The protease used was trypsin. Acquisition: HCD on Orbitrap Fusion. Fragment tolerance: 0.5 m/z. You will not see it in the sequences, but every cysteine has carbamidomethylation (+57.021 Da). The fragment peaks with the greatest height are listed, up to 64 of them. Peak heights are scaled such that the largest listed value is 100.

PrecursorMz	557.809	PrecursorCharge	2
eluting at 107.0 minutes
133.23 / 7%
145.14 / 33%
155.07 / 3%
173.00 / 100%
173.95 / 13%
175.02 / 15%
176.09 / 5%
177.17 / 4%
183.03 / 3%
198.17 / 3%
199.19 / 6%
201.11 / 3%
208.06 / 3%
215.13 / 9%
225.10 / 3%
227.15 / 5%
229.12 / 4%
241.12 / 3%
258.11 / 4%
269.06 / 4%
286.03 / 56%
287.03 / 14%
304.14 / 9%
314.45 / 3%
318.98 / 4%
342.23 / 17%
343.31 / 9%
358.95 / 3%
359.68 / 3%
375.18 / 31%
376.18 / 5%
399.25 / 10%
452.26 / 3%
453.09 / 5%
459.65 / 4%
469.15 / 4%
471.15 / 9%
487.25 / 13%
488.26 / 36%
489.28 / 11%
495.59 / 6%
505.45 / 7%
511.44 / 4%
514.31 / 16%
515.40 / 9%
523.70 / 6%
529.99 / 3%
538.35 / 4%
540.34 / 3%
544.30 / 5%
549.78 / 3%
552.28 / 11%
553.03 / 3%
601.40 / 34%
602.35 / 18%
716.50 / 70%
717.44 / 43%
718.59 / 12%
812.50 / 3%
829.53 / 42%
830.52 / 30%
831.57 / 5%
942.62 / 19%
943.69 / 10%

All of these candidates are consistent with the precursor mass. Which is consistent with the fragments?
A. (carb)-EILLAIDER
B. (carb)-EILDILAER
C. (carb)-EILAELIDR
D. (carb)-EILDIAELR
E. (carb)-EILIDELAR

Answer: B
Series b and y, matched ions: 9 for A, 13 for B, 8 for C, 11 for D and 9 for E.

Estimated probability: 90%
Annotated peaks:
173.00 b1
716.50 y6
286.03 b2
829.53 y7
488.26 y4
601.40 y5
145.14 a1
375.18 y3
942.62 y8
514.31 b4
175.02 y1
489.28 y4 isotope
943.69 y8 isotope
399.25 b3
304.14 y2
376.18 y3 isotope
258.11 a2
812.50 y7-NH3